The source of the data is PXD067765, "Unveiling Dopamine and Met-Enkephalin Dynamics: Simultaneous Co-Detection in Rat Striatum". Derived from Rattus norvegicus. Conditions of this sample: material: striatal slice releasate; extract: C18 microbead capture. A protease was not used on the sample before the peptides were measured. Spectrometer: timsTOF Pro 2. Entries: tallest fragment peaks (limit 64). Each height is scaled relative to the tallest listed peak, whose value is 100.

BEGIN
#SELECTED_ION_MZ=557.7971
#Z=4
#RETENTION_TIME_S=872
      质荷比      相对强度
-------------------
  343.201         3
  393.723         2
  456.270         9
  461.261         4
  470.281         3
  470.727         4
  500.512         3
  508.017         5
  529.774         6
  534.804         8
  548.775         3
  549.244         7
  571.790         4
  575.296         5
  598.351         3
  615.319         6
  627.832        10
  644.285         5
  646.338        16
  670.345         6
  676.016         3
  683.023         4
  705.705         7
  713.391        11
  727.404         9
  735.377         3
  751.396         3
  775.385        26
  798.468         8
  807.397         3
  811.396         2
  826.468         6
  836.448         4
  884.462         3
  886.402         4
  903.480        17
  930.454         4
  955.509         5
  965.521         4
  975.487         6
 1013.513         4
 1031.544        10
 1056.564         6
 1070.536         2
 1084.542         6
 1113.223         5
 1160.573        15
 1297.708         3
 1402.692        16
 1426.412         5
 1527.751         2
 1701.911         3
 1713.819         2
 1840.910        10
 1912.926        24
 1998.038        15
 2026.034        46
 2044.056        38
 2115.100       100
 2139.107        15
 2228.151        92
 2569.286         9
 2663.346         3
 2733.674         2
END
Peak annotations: 575.30 [y(5)], 646.34 [y(6)], 775.39 [y(7)], 903.48 [y(8)], 1031.54 [y(10)], 1160.57 [y(11)], 1402.69 [y(13)], 751.40 [y(14)++], 2044.06 [y(18)], 2115.10 [y(19)], 705.71 [y(19)+++], 598.35 [b(5)], 727.40 [b(6)], 826.47 [b(7)], 470.28 [b(8)++], 534.80 [b(9)++], 627.83 [b(11)++], 2026.03 [b(18)], 1013.51 [b(18)++], 676.02 [b(18)+++], 2139.11 [b(19)], 571.79 [y(11)-H2O++], 807.40 [y(15)-NH3++], 461.26 [b(8)-H2O++], 798.47 [a(7)], 1998.04 [a(18)], 2228.15 [parent]
ID: LAKREEVLEEGAKEARSELA
Posterior probability: 0.99
Modifications: none | Elemental formula: C94H162N28O34 | Mass error: -9.6 ppm | Intensity explained: 72% | Bond coverage: 15 of 19 | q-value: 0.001 | Precursor neutral mass: 2227.159 Da | Order taken from the database: K3-E5, R16-E18